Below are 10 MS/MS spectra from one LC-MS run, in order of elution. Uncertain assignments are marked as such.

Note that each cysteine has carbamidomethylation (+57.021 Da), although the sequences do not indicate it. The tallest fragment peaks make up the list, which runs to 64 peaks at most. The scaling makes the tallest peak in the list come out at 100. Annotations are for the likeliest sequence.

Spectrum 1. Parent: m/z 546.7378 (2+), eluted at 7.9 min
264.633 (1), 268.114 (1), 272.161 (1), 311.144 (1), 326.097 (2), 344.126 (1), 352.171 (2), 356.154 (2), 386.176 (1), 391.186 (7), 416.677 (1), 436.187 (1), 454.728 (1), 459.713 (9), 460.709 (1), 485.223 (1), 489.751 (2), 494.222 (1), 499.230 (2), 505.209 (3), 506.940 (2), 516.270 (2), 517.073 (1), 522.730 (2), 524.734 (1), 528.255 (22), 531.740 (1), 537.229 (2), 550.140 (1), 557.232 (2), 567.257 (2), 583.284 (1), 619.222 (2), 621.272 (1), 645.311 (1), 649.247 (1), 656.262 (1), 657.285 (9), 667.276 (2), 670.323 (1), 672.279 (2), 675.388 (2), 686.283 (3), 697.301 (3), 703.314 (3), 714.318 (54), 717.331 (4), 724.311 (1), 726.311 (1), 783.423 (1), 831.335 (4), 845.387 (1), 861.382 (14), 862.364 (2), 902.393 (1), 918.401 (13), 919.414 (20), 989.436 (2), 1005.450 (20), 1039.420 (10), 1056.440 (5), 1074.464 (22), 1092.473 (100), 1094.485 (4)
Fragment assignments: no ion series assigned
Suggested sequence: no confident match

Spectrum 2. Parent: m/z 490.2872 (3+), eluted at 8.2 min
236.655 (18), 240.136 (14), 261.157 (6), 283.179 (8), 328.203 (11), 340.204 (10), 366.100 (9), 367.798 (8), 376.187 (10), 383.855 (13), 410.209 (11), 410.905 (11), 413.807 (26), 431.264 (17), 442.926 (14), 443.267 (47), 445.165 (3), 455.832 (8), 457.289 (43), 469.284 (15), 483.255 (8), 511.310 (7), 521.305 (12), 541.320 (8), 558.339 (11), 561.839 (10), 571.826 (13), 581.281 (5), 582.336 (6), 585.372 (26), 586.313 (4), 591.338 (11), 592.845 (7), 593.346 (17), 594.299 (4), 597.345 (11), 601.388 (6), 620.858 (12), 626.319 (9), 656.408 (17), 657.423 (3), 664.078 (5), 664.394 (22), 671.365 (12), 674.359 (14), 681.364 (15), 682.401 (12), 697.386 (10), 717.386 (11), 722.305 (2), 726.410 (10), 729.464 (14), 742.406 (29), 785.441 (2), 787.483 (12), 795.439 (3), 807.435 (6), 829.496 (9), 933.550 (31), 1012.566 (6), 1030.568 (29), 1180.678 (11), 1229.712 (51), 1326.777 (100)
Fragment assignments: b3 = 240.136; y14+++ = 442.926; b13-NH3++ = 582.336; y6 = 585.372; y7 = 656.408; b8 = 742.406; b9-H2O = 795.439; b11 = 1012.566; b13 = 1180.678; y13 = 1229.712; y14 = 1326.777
Suggested sequence: AAPAKTTTAAKPAAAK
Conf.: very weak, 30%
Also possible: none close

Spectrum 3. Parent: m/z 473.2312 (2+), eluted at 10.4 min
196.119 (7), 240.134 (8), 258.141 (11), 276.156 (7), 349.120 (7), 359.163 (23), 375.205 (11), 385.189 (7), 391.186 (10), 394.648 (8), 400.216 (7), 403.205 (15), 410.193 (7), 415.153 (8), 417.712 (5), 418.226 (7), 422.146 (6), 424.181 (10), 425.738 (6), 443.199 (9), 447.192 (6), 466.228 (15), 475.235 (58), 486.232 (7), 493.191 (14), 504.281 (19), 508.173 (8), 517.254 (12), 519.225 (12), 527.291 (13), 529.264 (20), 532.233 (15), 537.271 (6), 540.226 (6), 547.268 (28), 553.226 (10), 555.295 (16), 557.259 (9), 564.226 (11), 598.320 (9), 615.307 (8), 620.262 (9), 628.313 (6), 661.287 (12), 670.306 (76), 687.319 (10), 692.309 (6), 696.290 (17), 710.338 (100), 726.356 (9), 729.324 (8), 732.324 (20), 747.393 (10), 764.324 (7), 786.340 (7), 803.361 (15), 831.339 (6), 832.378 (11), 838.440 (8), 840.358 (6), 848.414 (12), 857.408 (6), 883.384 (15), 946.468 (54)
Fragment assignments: no ion series assigned
Suggested sequence: unknown

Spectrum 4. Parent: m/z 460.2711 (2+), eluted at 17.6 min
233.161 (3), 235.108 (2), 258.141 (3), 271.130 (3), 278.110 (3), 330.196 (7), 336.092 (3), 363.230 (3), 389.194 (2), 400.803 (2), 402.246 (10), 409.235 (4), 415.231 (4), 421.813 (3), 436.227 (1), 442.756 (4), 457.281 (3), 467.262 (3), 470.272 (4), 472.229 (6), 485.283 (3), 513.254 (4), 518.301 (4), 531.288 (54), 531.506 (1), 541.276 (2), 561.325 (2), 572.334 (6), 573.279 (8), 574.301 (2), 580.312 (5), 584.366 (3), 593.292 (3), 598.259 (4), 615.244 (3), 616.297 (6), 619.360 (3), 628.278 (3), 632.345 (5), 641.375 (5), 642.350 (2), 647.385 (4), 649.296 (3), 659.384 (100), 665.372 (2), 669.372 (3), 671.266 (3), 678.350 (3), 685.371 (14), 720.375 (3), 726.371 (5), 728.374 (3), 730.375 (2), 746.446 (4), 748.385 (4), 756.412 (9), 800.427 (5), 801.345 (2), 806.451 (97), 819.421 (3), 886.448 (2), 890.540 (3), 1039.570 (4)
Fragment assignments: y5++ = 330.196; y3 = 402.246; b4 = 518.301; y4 = 531.288; b5 = 632.345; y5-H2O = 641.375; y5-NH3 = 642.350; y5 = 659.384; y6 = 806.451
Suggested sequence: LFKENIR
Conf.: strong, 90%
Also possible: none close

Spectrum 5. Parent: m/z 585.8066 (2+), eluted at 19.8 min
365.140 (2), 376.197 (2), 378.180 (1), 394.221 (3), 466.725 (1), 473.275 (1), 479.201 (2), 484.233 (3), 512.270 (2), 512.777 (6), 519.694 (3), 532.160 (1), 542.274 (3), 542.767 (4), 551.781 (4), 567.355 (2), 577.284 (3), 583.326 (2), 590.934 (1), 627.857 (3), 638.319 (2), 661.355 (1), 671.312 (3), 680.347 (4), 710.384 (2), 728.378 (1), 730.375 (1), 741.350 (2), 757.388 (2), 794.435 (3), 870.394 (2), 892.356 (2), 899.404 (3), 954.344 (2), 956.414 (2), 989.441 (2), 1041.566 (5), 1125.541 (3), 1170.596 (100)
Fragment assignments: no ion series assigned
Suggested sequence: unknown

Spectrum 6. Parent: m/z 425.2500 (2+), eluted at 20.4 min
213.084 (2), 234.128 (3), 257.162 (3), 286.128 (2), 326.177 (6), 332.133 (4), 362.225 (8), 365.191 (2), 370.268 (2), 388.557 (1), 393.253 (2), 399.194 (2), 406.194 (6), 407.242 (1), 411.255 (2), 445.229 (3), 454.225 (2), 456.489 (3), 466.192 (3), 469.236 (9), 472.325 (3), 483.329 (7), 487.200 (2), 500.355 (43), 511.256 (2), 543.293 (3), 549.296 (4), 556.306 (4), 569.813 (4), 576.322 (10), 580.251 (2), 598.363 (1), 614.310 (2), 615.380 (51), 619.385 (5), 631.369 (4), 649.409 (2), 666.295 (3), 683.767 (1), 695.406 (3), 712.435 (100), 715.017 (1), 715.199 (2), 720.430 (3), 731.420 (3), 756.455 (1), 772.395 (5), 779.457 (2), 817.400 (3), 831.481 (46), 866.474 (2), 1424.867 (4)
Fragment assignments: no ion series assigned
Suggested sequence: unassigned

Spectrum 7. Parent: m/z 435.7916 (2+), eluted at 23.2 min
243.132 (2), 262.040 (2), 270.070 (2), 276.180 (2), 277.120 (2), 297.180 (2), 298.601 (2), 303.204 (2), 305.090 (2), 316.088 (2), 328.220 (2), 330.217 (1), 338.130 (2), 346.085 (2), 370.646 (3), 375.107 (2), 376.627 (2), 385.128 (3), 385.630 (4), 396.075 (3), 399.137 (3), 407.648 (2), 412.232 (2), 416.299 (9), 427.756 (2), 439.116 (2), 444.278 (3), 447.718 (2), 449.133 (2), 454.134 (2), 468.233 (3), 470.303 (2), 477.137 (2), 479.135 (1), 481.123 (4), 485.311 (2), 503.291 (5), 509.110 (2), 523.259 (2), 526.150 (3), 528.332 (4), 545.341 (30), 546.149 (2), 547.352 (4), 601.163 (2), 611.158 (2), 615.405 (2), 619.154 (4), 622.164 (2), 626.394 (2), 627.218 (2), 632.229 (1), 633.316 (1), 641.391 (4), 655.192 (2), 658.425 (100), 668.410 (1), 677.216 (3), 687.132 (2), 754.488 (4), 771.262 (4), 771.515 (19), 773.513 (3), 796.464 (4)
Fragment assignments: internal-LE = 243.132; y3 = 416.299; y4 = 545.341; y5-NH3 = 641.391; y5 = 658.425; y6-NH3 = 754.488; y6 = 771.515
Suggested sequence: VILEIKR
Conf.: moderate, 70%
Also possible: none close

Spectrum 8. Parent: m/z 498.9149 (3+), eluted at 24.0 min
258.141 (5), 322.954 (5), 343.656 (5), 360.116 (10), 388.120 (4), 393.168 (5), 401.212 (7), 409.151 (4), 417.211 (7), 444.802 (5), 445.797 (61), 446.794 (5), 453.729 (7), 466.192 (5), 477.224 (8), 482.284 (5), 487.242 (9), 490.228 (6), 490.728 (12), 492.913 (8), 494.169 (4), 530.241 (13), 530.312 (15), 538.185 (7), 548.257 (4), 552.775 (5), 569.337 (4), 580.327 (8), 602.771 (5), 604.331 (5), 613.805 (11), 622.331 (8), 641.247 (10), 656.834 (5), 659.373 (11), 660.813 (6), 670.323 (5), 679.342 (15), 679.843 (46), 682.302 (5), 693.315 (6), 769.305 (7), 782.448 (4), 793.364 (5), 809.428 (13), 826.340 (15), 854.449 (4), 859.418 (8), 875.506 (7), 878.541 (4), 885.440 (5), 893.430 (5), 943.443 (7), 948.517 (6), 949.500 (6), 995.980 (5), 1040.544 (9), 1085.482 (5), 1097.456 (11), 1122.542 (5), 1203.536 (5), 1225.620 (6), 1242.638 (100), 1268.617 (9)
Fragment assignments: no ion series assigned
Suggested sequence: unknown

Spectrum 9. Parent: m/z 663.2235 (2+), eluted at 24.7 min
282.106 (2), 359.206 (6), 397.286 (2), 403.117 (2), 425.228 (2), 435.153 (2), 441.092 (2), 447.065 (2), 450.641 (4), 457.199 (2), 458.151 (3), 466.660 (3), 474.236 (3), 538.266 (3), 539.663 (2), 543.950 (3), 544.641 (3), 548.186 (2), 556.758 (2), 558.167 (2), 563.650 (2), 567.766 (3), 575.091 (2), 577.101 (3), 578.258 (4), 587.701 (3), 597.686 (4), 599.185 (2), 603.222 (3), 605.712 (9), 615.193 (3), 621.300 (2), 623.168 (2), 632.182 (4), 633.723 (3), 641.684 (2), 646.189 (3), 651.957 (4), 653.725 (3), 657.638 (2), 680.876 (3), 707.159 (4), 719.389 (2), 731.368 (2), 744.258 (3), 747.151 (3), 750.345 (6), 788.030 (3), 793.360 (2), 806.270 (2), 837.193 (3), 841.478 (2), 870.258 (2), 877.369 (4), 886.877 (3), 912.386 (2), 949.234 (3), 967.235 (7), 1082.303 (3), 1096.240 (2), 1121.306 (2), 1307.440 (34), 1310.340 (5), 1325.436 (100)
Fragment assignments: no ion series assigned
Suggested sequence: unassigned

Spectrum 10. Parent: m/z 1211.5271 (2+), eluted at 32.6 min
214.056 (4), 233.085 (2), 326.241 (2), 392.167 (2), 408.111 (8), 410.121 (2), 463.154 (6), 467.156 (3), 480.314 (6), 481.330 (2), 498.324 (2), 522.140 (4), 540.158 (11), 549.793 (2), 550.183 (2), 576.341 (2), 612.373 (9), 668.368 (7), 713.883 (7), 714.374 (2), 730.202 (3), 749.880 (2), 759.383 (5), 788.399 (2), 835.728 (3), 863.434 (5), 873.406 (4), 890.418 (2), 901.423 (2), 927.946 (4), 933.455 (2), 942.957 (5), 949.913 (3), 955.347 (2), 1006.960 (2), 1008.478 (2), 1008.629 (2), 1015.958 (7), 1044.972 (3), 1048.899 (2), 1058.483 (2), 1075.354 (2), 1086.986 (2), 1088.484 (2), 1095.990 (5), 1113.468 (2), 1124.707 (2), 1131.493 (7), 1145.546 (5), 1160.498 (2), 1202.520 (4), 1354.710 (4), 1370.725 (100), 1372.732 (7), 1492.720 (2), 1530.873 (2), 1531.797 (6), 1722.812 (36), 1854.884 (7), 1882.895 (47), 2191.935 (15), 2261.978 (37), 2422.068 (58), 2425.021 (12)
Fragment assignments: no ion series assigned
Suggested sequence: none found

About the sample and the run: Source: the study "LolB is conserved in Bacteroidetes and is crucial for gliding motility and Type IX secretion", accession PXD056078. The sample was prepared from Flavobacterium johnsoniae. Membranes pelleted by ultracentrifugation, inner membrane solubilized with N-lauroylsarcosine; FASP trypsin digestion; nanoElute2 60 min gradient, C18 25 cm column; timsTOF Pro PASEF; PEAKS label-free quantification. Proteolysis: trypsin. Instrument: timsTOF Pro.